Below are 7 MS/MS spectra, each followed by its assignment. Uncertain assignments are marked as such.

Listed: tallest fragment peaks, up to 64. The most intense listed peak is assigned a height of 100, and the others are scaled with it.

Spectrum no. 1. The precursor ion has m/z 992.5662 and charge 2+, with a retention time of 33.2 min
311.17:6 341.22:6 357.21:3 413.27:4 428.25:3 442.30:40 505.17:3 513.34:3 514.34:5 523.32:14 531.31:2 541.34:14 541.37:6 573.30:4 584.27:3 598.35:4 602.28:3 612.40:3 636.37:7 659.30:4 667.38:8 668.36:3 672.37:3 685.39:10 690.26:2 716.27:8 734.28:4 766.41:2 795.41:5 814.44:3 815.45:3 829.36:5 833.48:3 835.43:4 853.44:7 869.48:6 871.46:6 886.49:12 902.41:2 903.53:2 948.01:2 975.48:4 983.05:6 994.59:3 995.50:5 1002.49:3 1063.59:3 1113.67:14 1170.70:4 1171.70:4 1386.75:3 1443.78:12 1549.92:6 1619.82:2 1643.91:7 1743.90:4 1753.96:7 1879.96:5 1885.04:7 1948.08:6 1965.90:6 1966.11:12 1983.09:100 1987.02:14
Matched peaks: 442.30 y4 | 541.37 y5 +V | 612.40 y6 +A | 903.53 y8 +QY | 1113.67 y10 +PI | 1386.75 y12 +SE(cam) | 1443.78 y13 +G | 1643.91 y15 +SL | 886.49 y16^2+ +Q | 1885.04 y17 +L | 341.22 b3 +VLQ | 428.25 b4 +S | 541.34 b5 +L | 598.35 b6 +G | 685.39 b7 +S | 871.46 b8 +E(cam) | 1753.96 y16-H2O | 523.32 b5-H2O | 667.38 b7-H2O | 668.36 b7-NH3 | 853.44 b8-H2O | 1063.59 b10-H2O | 513.34 a5 | 573.30 PIQYA internal | 672.37 PIQYAV internal
Proposed peptide: VLQSLGSE(cam)PIQYAVPVVK - 75%

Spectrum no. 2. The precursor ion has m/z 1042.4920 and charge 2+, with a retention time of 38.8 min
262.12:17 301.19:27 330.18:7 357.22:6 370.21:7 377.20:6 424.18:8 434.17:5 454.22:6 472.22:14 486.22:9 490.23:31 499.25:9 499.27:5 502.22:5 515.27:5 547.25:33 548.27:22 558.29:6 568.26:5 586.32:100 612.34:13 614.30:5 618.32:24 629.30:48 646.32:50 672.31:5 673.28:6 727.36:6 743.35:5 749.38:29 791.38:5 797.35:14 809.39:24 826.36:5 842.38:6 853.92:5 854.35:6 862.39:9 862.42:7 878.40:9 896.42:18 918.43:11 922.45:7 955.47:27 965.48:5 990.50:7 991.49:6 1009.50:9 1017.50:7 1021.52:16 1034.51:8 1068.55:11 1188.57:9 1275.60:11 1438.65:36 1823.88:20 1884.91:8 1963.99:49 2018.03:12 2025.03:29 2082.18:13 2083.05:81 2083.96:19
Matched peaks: 301.19 y3 +PGK | 586.32 y6 +PST | 749.38 y7 +Y | 1188.57 y10 +FEY | 1275.60 y11 +S | 1438.65 y12 +Y | 262.12 b2 +(cam)-GF | 490.23 b4 +LD | 547.25 b5 +G | 646.32 b6 +V | 809.39 b7 +Y | 896.42 b8 +S | 629.30 y11-H2O^2+ | 472.22 b4-H2O | 791.38 b7-H2O | 878.40 b8-H2O | 618.32 a6 | 2083.96 precursor
Proposed peptide: (cam)-GFLDGVYSFEYYPSTPGK - 70%

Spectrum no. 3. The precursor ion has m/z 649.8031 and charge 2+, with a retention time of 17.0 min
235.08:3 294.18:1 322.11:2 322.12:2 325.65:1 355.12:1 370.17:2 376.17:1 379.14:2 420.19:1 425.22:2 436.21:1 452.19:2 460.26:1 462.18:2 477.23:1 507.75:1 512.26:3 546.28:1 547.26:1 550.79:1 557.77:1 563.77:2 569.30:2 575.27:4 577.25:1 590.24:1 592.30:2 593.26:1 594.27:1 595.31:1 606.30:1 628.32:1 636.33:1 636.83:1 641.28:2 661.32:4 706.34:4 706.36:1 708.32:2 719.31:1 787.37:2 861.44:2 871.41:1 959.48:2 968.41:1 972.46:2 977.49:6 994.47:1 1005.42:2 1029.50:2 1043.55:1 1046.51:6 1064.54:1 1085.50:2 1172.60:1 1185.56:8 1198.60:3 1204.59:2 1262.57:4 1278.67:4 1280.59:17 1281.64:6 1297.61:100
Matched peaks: 294.18 y2 +FK | 706.34 y6 | 977.49 y9 +GTL | 1046.51 y10 +S(-h2o) | 592.30 y11^2+ +H | 322.11 b3 +DHS(-h2o) | 379.14 b4 +G | 593.26 b6 +TL | 325.65 b7^2+ +G | 1005.42 b10 +PEE | 959.48 y9-H2O | 1029.50 y10-NH3 | 235.08 b2-H2O | 462.18 b5-H2O | 641.28 precursor-NH3^2+
Proposed peptide: DHS(-h2o)GTLGPEEFK - 55%; D(-h2o)HSGTLGPEEFK - 30%
From protein: Alpha-actinin-1 (Actn1, Q7TPR4) | Protein's organism: Mus musculus

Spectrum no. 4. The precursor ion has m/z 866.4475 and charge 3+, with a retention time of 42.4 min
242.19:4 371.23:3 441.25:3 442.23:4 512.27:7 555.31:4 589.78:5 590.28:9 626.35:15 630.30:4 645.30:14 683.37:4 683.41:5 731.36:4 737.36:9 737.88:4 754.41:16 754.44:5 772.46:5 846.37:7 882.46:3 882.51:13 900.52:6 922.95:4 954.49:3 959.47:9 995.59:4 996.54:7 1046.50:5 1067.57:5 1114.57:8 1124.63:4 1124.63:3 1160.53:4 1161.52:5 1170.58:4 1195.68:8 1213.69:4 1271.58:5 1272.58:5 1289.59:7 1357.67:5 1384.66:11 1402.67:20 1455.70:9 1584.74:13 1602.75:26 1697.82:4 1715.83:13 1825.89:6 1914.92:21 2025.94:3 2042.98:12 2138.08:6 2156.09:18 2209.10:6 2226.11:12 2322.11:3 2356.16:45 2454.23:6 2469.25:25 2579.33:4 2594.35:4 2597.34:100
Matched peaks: 683.41 y6 | 754.44 y7 +A | 882.51 y8 +Q | 995.59 y9 +L | 1124.63 y10 +E | 1195.68 y11 +A | 2356.16 y22 | 2469.25 y23 +L | 242.19 b2 +KL | 371.23 b3 +E | 630.30 b6 +GDS | 731.36 b7 +T | 846.37 b8 +D | 959.47 b9 +L | 1046.50 b10 +S | 1161.52 b11 +D | 1289.59 b12 +Q | 645.30 b12^2+ | 1402.67 b13 +I | 737.36 b14^2+ +A | 1602.75 b15 +E | 1715.83 b16 +L | 1914.92 b18 +QA | 2042.98 b19 +Q | 2156.09 b20 +I | 1271.58 b12-H2O | 1272.58 b12-NH3 | 1384.66 b13-H2O | 1455.70 b14-H2O | 1584.74 b15-H2O | 1697.82 b16-H2O | 1825.89 b17-H2O | 2025.94 b19-NH3 | 2138.08 b20-H2O | 2209.10 b21-H2O | 2597.34 precursor | 441.25 LQAQ internal | 442.23 QIAE internal
Proposed peptide: KLEGDSTDLSDQIAELQAQIAE(-h2o)LK - 50%; KLEGDSTDLSDQIAE(-h2o)LQAQIAELK - 25%

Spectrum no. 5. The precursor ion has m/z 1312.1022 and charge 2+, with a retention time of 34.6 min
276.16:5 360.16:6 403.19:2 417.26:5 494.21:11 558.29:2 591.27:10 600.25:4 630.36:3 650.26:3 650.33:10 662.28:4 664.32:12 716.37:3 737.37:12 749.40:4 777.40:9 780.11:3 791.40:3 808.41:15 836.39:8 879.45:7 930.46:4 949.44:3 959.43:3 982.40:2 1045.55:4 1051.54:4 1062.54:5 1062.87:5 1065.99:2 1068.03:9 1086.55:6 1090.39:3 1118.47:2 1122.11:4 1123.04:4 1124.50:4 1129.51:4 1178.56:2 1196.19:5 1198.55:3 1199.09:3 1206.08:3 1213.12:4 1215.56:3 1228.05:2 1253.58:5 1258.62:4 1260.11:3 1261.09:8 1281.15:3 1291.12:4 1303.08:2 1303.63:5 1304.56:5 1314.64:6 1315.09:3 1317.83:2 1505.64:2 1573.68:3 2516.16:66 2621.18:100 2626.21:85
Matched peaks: 276.16 y2 +EK | 650.33 y6 | 737.37 y7 +S | 808.41 y8 +A | 879.45 y9 +A | 1051.54 y11 +AT | 1198.55 y12 +M(ox) | 494.21 b3 +(cam)-LC(cam)Y | 664.32 b5 +VA | 777.40 b6 +L | 591.27 y12-NH3^2+ | 1303.08 precursor-H2O^2+
Proposed peptide: (cam)-LC(cam)YVALDFEQEM(ox)ATAASSSSLEK - 40%

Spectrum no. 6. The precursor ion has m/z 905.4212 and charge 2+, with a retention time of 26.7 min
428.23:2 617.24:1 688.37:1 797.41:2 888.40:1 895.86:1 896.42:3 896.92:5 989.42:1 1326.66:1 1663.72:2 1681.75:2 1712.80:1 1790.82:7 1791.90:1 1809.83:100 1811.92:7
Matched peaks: 428.23 y3 +SH(cam)K | 688.37 y5 +LF | 1681.75 y13 | 617.24 b5 | 1663.72 b13 | 989.42 b8-H2O | 896.42 precursor-H2O^2+ | 896.92 precursor-NH3^2+ | 1809.83 precursor
Proposed peptide: KDDEENYLDLFSH(cam)K - 35%

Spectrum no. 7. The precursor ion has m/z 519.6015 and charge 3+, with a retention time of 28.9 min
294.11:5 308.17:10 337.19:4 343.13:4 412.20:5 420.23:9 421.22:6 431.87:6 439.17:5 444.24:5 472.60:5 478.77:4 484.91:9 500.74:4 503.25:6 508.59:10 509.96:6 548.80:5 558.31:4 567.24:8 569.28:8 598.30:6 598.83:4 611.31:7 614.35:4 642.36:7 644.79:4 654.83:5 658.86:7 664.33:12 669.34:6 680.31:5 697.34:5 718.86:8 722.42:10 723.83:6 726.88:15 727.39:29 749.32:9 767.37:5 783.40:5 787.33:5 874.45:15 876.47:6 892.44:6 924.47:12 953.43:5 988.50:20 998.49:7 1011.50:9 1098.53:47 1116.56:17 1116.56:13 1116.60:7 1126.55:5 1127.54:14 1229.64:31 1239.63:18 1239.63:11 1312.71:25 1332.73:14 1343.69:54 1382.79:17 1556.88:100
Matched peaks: 420.23 y3 +SWK | 727.39 y5 +H(cam)I | 874.45 y6 +F | 988.50 y7 +N | 1116.56 y8 +Q | 1229.64 y9 +I | 1343.69 y10 +N | 697.34 b11-NH3^2+ | 569.28 NFH(cam)I internal
Proposed peptide: NVNIQNFH(cam)ISWK - 70%

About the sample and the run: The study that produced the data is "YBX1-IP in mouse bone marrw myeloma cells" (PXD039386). Biological source: Mus musculus. Proteins interacting with YBX1 were immunoprecipitated from total lysate of mouse bone marrow myeloma cells using a YBX1 antibody and identified by mass spectrometry. Recorded for this sample: material: bone marrow myeloma cells; treatment: immunoprecipitation with anti-YBX1 antibody; extract: YBX1 immunoprecipitate, in-gel trypsin digest. The digesting enzyme was trypsin. Fragmentation: CID; instrument: Q Exactive HF.